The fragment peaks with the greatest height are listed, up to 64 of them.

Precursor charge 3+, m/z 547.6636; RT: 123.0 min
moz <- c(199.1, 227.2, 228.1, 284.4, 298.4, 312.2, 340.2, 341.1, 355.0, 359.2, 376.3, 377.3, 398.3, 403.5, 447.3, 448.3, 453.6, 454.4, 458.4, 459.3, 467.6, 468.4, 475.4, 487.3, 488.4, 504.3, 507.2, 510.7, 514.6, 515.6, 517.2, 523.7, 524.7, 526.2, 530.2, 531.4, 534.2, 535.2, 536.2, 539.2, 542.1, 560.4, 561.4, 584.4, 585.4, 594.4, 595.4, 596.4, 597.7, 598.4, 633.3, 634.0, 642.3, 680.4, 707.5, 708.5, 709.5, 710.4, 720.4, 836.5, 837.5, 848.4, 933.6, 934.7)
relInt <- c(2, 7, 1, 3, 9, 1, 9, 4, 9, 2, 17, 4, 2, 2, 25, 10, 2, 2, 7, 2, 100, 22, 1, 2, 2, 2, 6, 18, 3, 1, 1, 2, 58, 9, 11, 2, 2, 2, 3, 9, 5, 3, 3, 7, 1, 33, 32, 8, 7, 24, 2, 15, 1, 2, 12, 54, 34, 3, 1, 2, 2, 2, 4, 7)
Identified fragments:
376.3 y1 +K(+229.16)
447.3 y2 +A
594.4 y3 +F
707.5 y4 +I
836.5 y5 +E
933.6 y6 +P
298.4 b3++ +(+229.16)-EVH
708.5 b4 +L
355.0 b4++
403.5 b5++ +P
934.7 b6 +E
524.7 b7++ +I
467.6 y6++ or b6++
377.3 y1 M+1
448.3 y2 M+1
Proposed sequence: (+229.16)-EVHLPEIFAK(+229.16) (99%)
Modifications: a TMT 6/10/11-plex tag on the N-terminus and a TMT 6/10/11-plex tag on K10; Formula: C72[13C]8H127N15[15N]2O19; Matched intensity: 54%; Bond coverage: 7 of 9; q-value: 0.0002; Neutral mass: 1639.969 Da; Stretches of unproven order: E1-H3

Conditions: Organism of origin: Homo sapiens. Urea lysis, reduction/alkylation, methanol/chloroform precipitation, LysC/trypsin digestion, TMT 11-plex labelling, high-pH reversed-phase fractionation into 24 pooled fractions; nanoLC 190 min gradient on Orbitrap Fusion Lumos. For digestion, trypsin was used. The fragmentation method was CID, and the measurements were made on Orbitrap Fusion Lumos. Fragment tolerance: 0.5 m/z.